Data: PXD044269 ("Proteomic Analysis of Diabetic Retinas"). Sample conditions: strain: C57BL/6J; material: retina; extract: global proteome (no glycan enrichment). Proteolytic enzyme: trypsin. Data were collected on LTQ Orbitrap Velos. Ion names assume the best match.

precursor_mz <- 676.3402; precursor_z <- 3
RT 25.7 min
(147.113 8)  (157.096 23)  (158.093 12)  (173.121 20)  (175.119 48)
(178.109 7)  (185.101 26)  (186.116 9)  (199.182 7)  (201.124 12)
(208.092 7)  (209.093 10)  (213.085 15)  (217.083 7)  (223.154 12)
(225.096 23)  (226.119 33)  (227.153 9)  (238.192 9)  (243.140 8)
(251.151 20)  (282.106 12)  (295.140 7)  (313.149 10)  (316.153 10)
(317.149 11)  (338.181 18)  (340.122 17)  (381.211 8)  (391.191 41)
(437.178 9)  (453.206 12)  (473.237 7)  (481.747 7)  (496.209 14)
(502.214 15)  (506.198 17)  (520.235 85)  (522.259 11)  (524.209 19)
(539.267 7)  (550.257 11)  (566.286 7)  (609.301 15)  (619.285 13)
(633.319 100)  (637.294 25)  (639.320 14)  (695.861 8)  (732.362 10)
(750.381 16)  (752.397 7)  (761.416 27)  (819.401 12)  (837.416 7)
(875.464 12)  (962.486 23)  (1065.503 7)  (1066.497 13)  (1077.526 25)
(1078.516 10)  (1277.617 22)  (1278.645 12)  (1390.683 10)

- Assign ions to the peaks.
  y5 at 633.319 | y4 at 520.235 | y1 at 175.119 | y3 at 391.191 | y6 at 761.416 | y9 at 1077.526 | b6 at 637.294 | SH internal at 225.096 | y8 at 962.486 | a2 at 157.096 | y11 at 1277.617 | HL internal at 251.151 | b5 at 524.209 | SHL internal at 338.181 | DSH internal at 340.122 | b5-18 at 506.198 | b7 at 750.381 | PD internal at 213.085 | a6 at 609.301 | y11^2+ at 639.320 | b6-18 at 619.285 | b3-18 at 282.106 | y7 at 875.464 | LS internal at 201.124 | y1-17 at 158.093 | HL-28 internal at 223.154 | DSHL internal at 453.206 | b8-18 at 819.401 | SLD internal at 316.153 | b7-18 at 732.362 | PDSH internal at 437.178 | y12^2+ at 695.861 | y6^2+ at 381.211 | b10 at 1065.503 | y8-17^2+ at 473.237 | y8^2+ at 481.747 | y9^2+ at 539.267 | y13^2+ at 752.397 | ES internal at 217.083 | b8 at 837.416

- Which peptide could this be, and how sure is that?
  SPDSHLLSLDSNKIESER [confident, 98%]

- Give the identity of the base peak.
  m/z 633.319 is assigned as y5, that is, the last 5 residues (IESER), charge 1+.

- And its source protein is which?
  Interphotoreceptor matrix proteoglycan 1 (Impg1, Q8R1W8), residues 320 to 337.